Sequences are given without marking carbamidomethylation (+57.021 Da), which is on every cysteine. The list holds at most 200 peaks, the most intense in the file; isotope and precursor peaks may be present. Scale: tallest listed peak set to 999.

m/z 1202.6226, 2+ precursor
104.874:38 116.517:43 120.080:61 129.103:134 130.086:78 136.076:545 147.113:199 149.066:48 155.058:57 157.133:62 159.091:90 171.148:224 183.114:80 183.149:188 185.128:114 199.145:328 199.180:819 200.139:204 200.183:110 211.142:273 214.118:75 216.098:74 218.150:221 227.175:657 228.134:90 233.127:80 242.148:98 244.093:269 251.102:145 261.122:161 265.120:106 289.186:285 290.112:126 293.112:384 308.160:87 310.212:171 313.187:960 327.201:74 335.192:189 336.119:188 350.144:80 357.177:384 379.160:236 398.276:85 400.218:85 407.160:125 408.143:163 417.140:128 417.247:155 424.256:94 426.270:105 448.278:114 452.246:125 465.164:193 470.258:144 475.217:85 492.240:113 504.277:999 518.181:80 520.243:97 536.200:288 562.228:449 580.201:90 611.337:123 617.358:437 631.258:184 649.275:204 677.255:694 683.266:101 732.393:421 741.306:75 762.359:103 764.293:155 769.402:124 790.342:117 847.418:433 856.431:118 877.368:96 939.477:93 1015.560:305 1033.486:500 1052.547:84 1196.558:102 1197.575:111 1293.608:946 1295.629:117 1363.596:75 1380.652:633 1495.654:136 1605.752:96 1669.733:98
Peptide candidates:
  VVNLPLVSSTYDLM[Oxidation]SSAYLSTK | fairly confident
Calculated mass: 2403.2243 Da
Mass error: +2.6 ppm
Measured neutral mass: 2403.231 Da
Order taken from the database: P5-V7, S8-M14, S16-A17, S20-T21
Ions assigned:
* 147.11 = y1
* 335.19 = y3
* 448.28 = y4
* 611.34 = y5
* 769.40 = y7
* 856.43 = y8
* 1669.73 = y15
* 199.15 = b2
* 313.19 = b3
* 426.27 = b4
* 129.10 = y1-H2O
* 130.09 = y1-NH3
* 939.48 = y9-CH4SO
* 1605.75 = y15-CH4SO
* 171.15 = a2
* 398.28 = a4
* 136.08 = Imm-Y

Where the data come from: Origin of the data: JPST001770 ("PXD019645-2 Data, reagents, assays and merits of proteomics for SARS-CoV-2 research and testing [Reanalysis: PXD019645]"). Digestion protease: trypsin. MS instrument: Orbitrap Fusion Lumos.